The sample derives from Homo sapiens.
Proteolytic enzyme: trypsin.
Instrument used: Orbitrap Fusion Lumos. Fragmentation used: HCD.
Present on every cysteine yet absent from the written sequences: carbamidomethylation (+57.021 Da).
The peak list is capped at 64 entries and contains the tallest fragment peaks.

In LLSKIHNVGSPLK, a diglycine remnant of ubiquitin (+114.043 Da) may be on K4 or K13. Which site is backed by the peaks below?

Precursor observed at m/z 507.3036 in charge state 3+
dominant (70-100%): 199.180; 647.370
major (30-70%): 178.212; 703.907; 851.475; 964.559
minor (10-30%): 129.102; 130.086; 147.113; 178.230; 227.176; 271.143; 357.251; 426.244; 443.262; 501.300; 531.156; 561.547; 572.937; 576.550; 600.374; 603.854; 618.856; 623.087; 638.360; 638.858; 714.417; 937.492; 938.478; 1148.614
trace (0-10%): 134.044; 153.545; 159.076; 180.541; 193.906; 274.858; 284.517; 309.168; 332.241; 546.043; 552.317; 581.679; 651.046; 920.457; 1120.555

The location is K4: LLSK[GG]IHNVGSPLK. There is a fit between y3 at 357.251, y8 at 851.475 and y9 at 964.559 and K4, and none between y3 at 357.251, y8 at 851.475 and y9 at 964.559 and K13.

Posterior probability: 0.99
What each peak is: y1-H2O at 129.102 | y1-NH3 at 130.086 | y1 at 147.113 | a2 at 199.180 | b2 at 227.176 | internal-NVG at 271.143 | y3 at 357.251 | y8++ at 426.244 | internal-LSK[GG] at 443.262 | y5 at 501.300 | y6 at 600.374 | y10++ at 603.854 | y11-H2O++ at 638.360 | y11-NH3++ at 638.858 | y11++ at 647.370 | y12++ at 703.907 | y7 at 714.417 | y8 at 851.475 | y9 at 964.559